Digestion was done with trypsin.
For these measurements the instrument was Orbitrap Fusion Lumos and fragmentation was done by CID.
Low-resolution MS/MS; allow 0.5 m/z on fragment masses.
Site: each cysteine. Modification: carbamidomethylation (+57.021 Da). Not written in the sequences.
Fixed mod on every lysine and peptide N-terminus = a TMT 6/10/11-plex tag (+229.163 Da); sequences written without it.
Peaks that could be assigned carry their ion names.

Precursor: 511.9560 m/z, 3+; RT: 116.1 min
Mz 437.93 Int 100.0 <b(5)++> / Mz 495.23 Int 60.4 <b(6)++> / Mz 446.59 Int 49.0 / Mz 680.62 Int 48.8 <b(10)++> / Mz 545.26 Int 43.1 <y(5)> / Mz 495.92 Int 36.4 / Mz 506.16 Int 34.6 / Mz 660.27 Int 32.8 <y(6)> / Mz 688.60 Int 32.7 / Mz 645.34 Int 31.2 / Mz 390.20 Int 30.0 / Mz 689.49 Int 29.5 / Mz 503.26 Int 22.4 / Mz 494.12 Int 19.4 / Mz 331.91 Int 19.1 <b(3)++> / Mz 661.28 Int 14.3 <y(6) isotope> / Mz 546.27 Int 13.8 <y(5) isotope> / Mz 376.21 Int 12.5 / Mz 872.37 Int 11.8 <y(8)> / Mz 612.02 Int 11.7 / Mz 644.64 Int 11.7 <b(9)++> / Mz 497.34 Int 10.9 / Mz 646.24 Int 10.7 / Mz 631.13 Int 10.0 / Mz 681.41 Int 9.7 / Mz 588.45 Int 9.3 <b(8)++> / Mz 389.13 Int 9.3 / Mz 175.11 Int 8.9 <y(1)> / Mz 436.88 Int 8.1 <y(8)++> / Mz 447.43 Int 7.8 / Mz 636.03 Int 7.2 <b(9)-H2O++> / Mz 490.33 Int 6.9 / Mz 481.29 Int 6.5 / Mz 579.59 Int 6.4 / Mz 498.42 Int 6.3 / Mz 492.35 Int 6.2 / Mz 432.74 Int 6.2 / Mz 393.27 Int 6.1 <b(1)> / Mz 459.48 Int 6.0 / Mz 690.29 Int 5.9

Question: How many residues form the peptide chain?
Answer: 11 residues long.

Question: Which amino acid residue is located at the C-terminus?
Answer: Arginine, symbol R.

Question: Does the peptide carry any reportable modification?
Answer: No, nothing to report.

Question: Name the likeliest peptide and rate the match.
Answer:
  YLRPDDVSLAR, probability 0.99

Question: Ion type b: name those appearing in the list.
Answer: b1, b3, b5, b6, b8, b9 and b10.

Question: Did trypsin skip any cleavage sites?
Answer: No missed cleavages.